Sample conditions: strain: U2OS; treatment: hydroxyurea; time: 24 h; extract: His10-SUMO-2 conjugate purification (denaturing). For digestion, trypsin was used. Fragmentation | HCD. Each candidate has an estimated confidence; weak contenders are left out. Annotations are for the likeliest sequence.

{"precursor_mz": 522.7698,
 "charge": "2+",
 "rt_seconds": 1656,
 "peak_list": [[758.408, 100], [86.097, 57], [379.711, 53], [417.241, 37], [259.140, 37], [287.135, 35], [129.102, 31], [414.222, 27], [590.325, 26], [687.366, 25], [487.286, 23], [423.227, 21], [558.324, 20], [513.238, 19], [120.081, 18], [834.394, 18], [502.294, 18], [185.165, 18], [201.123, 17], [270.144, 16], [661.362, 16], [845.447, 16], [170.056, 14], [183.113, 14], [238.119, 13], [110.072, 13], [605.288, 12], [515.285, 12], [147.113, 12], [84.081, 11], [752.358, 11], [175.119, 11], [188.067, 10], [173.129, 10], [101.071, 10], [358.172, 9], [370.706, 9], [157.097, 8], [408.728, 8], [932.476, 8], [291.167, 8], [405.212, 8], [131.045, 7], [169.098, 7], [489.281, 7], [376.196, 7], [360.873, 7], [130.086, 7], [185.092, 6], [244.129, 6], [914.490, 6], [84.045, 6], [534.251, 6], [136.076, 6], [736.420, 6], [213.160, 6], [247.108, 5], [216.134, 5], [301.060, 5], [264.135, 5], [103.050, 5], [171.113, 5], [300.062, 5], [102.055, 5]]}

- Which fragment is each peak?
  y1 = 147.113, y3 = 291.167, y5 = 487.286, y6 = 558.324, y7 = 687.366, y8 = 758.408, y10 = 914.490, b1 = 131.045, b2 = 188.067, b3 = 287.135, b4 = 358.172, y1-18 = 129.102, y1-17 = 130.086, y2-18 = 216.134, b2-18 = 170.056, a1 = 103.050, a3 = 259.140, VGS internal = 244.129, imm(E-18) = 84.045, imm(K-17) = 84.081, imm(E) = 102.055

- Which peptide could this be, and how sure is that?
  [Carbamyl]-SGVAEAPVGSK - 99%

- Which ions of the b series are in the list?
  b1, b2, b3 and b4.

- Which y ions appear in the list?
  y1, y3, y5, y6, y7, y8 and y10.

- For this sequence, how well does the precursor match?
  Calculation gives m/z 522.7696, hence an error of +0.3 ppm.

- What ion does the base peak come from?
  The peak at m/z 758.408 is y8: the last 8 residues (AEAPVGSK), charge 1+.